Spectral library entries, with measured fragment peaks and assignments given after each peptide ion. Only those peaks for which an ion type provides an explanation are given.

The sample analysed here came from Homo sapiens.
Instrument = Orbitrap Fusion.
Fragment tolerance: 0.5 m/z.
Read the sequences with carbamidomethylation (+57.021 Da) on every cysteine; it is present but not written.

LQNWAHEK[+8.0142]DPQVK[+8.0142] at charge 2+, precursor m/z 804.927
-----
137.1 ... 430 "y1-H2O"
155.1 ... 223 "y1"
242.1 ... 211 "b2"
254.1 ... 188 "y2"
356.2 ... 193 "b3"
479.3 ... 1000 "y4"
480.3 ... 181 "y4 isotope"
684.5 ... 111 "y11++"
730.3 ... 123 "y6"
750.5 ... 133 "b6"
842.4 ... 98 "y7-NH3"
859.5 ... 115 "y7"
879.3 ... 126 "b7"
996.6 ... 255 "y8"
1067.7 ... 171 "y9"
1112.4 ... 163 "b9-H2O"
1113.4 ... 110 "b9-H2O isotope"
1130.6 ... 491 "b9"
1131.5 ... 299 "b9 isotope"
1367.7 ... 122 "y11"
-----
Est. probability: 99%

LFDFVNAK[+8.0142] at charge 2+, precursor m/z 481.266
-----
120.1 ... 1000 "F immonium"
137.1 ... 112 "y1-H2O"
155.1 ... 111 "y1"
226.2 ... 142 "y2"
233.2 ... 472 "a2"
261.1 ... 60 "b2"
323.2 ... 144 "y3-NH3"
340.2 ... 289 "y3"
376.1 ... 31 "b3"
422.3 ... 34 "y4-NH3"
439.3 ... 143 "y4"
440.3 ... 27 "y4 isotope"
586.3 ... 174 "y5"
587.3 ... 45 "y5 isotope"
684.4 ... 28 "y6-NH3"
701.4 ... 278 "y6"
702.4 ... 95 "y6 isotope"
848.5 ... 109 "y7"
849.4 ... 63 "y7 isotope"
-----
Est. probability: 99%

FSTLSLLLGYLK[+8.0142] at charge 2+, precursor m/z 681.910
-----
137.1 ... 193 "y1-H2O"
155.1 ... 210 "y1"
207.1 ... 409 "a2"
217.1 ... 313 "b2-H2O"
235.0 ... 196 "b2"
268.2 ... 276 "y2"
318.1 ... 596 "b3-H2O"
431.2 ... 228 "y3 or b4-H2O"
488.3 ... 582 "y4"
556.0 ... 369 "y10-H2O++"
601.4 ... 508 "y5"
602.4 ... 166 "y5 isotope"
714.4 ... 545 "y6"
715.4 ... 152 "y6 isotope"
827.5 ... 360 "y7"
828.4 ... 133 "y7 isotope"
914.5 ... 1000 "y8"
915.6 ... 468 "y8 isotope"
1027.6 ... 323 "y9"
1028.6 ... 229 "y9 isotope"
1128.7 ... 340 "y10"
1129.7 ... 139 "y10 isotope"
1215.6 ... 170 "y11"
-----
Est. probability: 99%

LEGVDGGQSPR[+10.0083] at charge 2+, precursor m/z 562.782
-----
185.1 ... 165 "y1"
215.2 ... 721 "a2"
243.1 ... 458 "b2"
264.1 ... 137 "y2-H2O"
282.2 ... 165 "y2 or b3-H2O"
300.1 ... 349 "b3"
369.2 ... 147 "y3"
371.2 ... 113 "a4"
553.3 ... 149 "b6-H2O"
554.3 ... 177 "y5"
593.3 ... 95 "y6-H2O"
611.3 ... 707 "y6"
612.3 ... 149 "y6 isotope"
726.3 ... 973 "y7"
727.3 ... 292 "y7 isotope"
825.4 ... 129 "y8"
882.4 ... 1000 "y9"
883.4 ... 511 "y9 isotope"
1011.4 ... 189 "y10"
-----
Est. probability: 99%